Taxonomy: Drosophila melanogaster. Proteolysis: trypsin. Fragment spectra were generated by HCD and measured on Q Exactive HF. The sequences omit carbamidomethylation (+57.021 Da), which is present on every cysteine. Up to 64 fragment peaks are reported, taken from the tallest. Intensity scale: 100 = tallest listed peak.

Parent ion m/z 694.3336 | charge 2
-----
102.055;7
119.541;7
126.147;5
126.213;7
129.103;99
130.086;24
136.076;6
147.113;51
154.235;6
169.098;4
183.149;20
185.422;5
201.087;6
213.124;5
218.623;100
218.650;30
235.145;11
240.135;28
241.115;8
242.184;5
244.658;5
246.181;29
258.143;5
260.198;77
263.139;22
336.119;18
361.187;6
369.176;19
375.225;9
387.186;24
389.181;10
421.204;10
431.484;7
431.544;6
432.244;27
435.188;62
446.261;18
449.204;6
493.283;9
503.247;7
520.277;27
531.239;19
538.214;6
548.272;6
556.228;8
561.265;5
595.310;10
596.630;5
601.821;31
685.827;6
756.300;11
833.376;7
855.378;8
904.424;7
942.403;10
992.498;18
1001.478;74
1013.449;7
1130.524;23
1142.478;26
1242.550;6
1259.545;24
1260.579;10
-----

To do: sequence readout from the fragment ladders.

At charge 2+, a precursor m/z of 694.3336 gives a neutral mass of 1386.653 Da.

y-ion ladder, read starting at the C-terminus, from H2O plus a proton (19.018):
y1 147.113: +128.095 = K
y2 246.181: +99.068 = V
y3 375.225: +129.044 = E
y4 446.261: +71.036 = A
y? 833.376: +387.115 = a stretch of undetermined residues
y? 904.424: +71.048 = A
y? 1001.478: +97.054 = P
y? 1130.524: +129.046 = E
Delta mass, final y ion to intact peptide (MH+): 257.14 = a gap that fits A + W, or E + K, or R + T (order open)

The b ions, taken from the N-terminus, build up from a proton (1.007):
b2 258.143: +257.136 = a gap that fits A + W, or E + K, or R + T (order open)
b3 387.186: +129.043 = E
b? 942.403: +555.217 = a stretch of undetermined residues
b? 1013.449: +71.046 = A
b? 1142.478: +129.029 = E
From: last b ion; to: whole peptide (MH+ - H2O); difference: 227.17 = a gap that fits K + V (order open)

From these steps alone: (257.136 Da)EPA(387.115 Da)AEVK.

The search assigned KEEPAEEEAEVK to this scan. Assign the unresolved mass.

KE accounts for the 257.136 gap (calc. 257.138).
EEE accounts for the 387.115 gap (calc. 387.128).
Whole peptide: calculated 1386.651 Da, measured 1386.653.

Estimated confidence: high, 99%
Assigned peaks: 147.113 (y_1 +K), 246.181 (y_2 +V), 375.225 (y_3 +E), 446.261 (y_4 +A), 833.376 (y_7 +EEE), 904.424 (y_8 +A), 1001.478 (y_9 +P), 1130.524 (y_10 +E), 1259.545 (y_11 +E), 258.143 (b_2 +KE), 387.186 (b_3 +E), 942.403 (b_8), 1013.449 (b_9 +A), 1142.478 (b_10 +E), 129.103 (y_1-H2O), 130.086 (y_1-NH3), 1242.550 (y_11-NH3), 240.135 (b_2-H2O), 241.115 (b_2-NH3), 369.176 (b_3-H2O), 685.827 (prec-NH3++), 556.228 (internal-PAEEE), 102.055 (immonium E)